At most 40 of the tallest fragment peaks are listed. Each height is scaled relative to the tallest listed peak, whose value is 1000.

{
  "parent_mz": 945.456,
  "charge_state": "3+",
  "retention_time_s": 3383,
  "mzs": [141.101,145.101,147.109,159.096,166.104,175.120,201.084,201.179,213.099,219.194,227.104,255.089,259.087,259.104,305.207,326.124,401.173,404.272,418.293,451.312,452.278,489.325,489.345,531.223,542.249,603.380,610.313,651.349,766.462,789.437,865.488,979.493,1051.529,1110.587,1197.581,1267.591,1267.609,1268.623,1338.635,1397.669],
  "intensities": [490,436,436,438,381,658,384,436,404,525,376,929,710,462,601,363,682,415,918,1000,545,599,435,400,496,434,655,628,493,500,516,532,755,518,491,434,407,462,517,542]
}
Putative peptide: (+304.21)-LANEGFDTDAVEASMNTIEFSLR, probability 99%
Formula: C115[13C]7H192N31[15N]O43S
Ion assignments:
| m/z | ion |
|---|---|
| 175.120 | y1 |
| 418.293 | b1 |
| 489.325 | b2 |
| 603.380 | b3 |
| 651.349 | y5 |
| 789.437 | b5 |
| 865.488 | y7 |
| 1051.529 | b7 |
| 1197.581 | y10 |
| 1267.609 | b9 |
| 1268.623 | y11 |
| 1338.635 | b10 |
| 1397.669 | y12 |

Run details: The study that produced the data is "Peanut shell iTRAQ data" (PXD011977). Species sampled: Arachis hypogaea. Peptides were produced with trypsin as the protease. Recorded on TripleTOF 5600.